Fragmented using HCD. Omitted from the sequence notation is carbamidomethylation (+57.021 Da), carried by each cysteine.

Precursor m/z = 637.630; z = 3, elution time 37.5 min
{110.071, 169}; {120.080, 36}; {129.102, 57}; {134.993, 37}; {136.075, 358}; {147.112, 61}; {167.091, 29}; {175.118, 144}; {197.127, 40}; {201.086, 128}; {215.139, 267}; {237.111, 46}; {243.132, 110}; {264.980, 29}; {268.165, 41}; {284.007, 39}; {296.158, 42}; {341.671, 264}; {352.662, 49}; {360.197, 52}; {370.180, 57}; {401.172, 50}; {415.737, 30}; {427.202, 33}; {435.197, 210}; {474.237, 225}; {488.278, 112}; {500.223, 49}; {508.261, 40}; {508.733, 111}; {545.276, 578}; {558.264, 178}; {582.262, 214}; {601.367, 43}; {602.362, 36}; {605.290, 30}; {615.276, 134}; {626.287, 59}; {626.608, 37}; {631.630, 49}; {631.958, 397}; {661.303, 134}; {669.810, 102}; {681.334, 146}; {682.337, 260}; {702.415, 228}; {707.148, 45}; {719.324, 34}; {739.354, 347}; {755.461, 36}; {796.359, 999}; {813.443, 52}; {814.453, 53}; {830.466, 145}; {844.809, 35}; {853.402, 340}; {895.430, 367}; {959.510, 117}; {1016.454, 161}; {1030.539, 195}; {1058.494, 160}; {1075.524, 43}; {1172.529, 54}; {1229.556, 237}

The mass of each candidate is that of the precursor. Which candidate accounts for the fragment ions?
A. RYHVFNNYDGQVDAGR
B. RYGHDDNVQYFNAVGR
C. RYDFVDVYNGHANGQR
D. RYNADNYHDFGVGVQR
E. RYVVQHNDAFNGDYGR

Pick C, RYDFVDVYNGHANGQR.

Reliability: 99%
Peak assignments:
110.071  imm H
120.080  imm F
136.075  imm Y
175.118  y1
341.671  y6^2
360.197  y3
370.180  y7^2
427.202  y8^2
435.197  b3
474.237  y4
500.223  y9-NH3^2
508.733  y9^2
545.276  y5
558.264  y10^2
582.262  b4
615.276  b10^2
631.630  precursor-H2O^3
631.958  precursor-NH3^3
681.334  b5
682.337  y6
719.324  b12^2
739.354  y7
796.359  b6
853.402  y8
895.430  b7
1016.454  y9
1058.494  b8
1172.529  b9
1229.556  b10